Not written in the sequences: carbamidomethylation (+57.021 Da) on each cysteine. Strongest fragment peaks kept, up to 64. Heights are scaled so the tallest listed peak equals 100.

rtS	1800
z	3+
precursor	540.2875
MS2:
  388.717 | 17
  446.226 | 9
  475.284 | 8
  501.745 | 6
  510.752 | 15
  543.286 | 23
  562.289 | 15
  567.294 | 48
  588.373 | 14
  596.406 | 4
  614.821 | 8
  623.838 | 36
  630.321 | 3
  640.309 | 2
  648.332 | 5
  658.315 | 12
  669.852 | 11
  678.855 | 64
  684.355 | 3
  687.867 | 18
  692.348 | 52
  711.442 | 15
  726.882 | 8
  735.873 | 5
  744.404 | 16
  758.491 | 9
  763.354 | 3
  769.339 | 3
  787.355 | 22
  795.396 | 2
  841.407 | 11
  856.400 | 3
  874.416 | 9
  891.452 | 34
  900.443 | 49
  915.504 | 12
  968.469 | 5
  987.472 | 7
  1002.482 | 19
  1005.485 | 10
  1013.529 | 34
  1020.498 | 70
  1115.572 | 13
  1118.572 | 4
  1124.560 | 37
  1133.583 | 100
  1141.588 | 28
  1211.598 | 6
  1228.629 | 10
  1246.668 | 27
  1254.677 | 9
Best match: MLQILEDGRLTDSK
Reliability: 0.99
Mods: none; Calculated mass: 1617.8396 Da; Error: +0.7 ppm; Intensity explained: 57%; Precursor neutral mass: 1617.841 Da; Specificity: one end was not made by the enzyme
Annotated peaks:
y7^2+	388.717
y8 +D	891.452
y8^2+	446.226
y9 +E	1020.498
y9^2+	510.752
y10 +L	1133.583
y10^2+	567.294
y11 +I	1246.668
y11^2+	623.838
y12^2+ +Q	687.867
y13^2+ +L	744.404
b8	900.443
y9-H2O	1002.482
y9-H2O^2+	501.745
y10-H2O	1115.572
y12-H2O^2+	678.855
b12-H2O^2+	684.355

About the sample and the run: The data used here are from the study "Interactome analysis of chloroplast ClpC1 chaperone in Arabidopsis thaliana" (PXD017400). Source organism: Arabidopsis thaliana. Experimental condition: material: rosette leaf, StrepTactin affinity eluate. Digestion protease: trypsin. The peptides were measured on Q Exactive.